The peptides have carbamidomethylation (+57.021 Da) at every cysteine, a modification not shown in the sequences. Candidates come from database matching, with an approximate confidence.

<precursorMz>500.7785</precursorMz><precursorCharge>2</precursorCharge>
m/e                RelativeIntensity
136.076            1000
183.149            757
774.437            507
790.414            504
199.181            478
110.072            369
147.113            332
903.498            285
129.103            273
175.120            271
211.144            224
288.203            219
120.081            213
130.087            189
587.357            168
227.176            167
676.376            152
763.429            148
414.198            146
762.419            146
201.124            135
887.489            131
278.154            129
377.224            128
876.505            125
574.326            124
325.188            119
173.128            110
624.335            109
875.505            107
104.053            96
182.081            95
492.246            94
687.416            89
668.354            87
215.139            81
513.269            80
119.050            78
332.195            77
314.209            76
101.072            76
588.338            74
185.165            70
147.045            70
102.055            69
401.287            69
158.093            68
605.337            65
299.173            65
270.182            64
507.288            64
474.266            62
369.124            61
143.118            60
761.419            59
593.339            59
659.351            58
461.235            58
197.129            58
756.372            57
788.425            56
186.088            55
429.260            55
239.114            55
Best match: PLNALDVMK
ID confidence: 0.99
Modified residues: none; Calculated mass: 999.5423 Da; Protein's organism: Homo sapiens
Labelled peaks: 104.053 is immonium M, 129.103 is y1-H2O+, 130.087 is y1-NH3+, 147.113 is y1+, 183.149 is a2+, 211.144 is b2+, 278.154 is y2+, 299.173 is int(LNA), 325.188 is b3+, 377.224 is y3+, 414.198 is int(NALD), 492.246 is y4+, 605.337 is y5+, 624.335 is b6+, 676.376 is y6+, 790.414 is y7+, 903.498 is y8+

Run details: The sample was sourced from Homo sapiens. Proteins were digested with trypsin. Fragmentation: HCD.